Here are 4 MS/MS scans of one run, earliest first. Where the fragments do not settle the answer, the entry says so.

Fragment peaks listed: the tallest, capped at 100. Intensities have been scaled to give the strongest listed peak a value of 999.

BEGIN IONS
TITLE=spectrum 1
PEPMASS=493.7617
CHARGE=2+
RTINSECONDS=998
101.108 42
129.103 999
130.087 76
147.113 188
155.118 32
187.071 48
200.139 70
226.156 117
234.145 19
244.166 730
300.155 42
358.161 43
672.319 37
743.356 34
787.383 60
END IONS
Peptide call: KEETPGTPK
Posterior probability: 0.75
Fragment matches:
a1: 101.108
y1-H2O: 129.103
y1-NH3: 130.087
y1: 147.113
y2-H2O: 226.156
y2: 244.166
b7: 743.356

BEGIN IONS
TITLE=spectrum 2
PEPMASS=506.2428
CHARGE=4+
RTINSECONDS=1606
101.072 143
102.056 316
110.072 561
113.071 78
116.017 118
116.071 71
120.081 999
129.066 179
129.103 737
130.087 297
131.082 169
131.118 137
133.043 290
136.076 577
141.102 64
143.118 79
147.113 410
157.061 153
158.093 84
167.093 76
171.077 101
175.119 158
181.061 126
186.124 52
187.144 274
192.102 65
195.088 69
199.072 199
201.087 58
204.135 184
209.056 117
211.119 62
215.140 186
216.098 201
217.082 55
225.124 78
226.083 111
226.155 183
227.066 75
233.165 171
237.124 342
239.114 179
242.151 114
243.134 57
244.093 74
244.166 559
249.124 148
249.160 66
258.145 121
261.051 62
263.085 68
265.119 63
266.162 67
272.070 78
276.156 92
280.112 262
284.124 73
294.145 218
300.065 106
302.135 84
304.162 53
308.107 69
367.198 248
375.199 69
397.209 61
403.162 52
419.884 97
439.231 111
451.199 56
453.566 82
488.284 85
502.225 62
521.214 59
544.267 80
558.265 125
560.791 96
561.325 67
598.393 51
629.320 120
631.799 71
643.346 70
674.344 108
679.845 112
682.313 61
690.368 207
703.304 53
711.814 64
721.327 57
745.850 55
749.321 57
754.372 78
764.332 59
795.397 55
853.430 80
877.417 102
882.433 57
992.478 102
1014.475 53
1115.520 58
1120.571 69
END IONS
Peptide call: not identified

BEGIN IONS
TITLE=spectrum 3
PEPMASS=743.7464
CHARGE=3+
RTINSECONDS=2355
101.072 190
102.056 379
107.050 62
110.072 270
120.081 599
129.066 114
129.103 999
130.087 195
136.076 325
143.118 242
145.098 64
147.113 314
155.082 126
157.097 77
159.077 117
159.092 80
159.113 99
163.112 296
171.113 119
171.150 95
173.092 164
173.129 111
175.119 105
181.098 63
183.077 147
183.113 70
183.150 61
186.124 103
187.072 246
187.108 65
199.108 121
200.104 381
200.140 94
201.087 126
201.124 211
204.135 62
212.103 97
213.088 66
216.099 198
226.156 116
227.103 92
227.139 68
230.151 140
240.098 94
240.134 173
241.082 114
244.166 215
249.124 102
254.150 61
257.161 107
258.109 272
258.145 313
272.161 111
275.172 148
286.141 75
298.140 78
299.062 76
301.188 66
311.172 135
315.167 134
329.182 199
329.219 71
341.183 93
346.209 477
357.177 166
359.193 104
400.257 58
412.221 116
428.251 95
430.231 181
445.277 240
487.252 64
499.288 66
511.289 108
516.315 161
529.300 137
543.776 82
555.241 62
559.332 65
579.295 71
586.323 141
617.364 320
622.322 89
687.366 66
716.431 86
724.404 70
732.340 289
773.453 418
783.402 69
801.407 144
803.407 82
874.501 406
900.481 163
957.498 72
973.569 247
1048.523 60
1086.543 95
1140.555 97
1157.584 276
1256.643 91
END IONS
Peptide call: TKEQVTNVGEAVVTGVTAVAQK
Posterior probability: 0.99
Precursor mass error: +7.2 ppm; Species: Equus caballus
Fragment matches:
Imm-Q: 101.072
Imm-E: 102.056
y1-H2O: 129.103
y1-NH3: 130.087
y1: 147.113
b2: 230.151
internal GEA-H2O: 240.098
internal VTA-H2O: 254.150
y2-H2O: 257.161
internal GEA: 258.109
y2-NH3: 258.145
internal VTA: 272.161
y2: 275.172
internal VGE: 286.141
internal VTN: 315.167
y3-NH3: 329.182
b3-H2O: 341.183
y3: 346.209
internal EQV: 357.177
b3: 359.193
y4-NH3: 428.251
y4: 445.277
b4: 487.252
y5-NH3: 499.288
y5: 516.315
b10 2+: 543.776
b11 2+: 579.295
b5: 586.323
y6: 617.364
b6: 687.366
y7: 716.431
y8: 773.453
b7-H2O: 783.402
b7: 801.407
y9: 874.501
b8: 900.481
b9: 957.498
y10: 973.569
b10: 1086.543
b11-NH3: 1140.555
b11: 1157.584
b12: 1256.643

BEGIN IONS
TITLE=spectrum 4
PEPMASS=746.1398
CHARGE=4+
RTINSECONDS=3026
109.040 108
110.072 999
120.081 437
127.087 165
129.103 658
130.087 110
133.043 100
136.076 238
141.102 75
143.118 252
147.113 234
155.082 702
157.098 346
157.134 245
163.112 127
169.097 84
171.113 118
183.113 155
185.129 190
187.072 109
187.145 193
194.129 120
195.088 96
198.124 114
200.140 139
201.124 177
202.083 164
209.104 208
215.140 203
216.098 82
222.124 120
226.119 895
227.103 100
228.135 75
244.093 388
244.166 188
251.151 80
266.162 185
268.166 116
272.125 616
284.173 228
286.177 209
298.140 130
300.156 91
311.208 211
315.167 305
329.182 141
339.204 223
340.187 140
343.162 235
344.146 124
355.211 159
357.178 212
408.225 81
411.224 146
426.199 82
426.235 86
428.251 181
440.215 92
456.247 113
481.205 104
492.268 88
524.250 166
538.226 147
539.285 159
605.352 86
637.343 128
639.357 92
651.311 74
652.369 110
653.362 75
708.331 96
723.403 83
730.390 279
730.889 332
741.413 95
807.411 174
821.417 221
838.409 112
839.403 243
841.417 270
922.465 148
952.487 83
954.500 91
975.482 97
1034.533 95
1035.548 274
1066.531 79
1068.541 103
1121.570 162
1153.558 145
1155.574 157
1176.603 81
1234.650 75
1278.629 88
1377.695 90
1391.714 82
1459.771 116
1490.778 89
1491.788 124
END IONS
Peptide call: no confident match

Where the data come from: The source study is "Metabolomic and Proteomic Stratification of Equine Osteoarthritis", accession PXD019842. Source organism: Equus caballus. Recorded for this sample: material: synovial fluid; extract: native (no depletion). Proteins were proteolysed with trypsin. Source instrument: Q Exactive.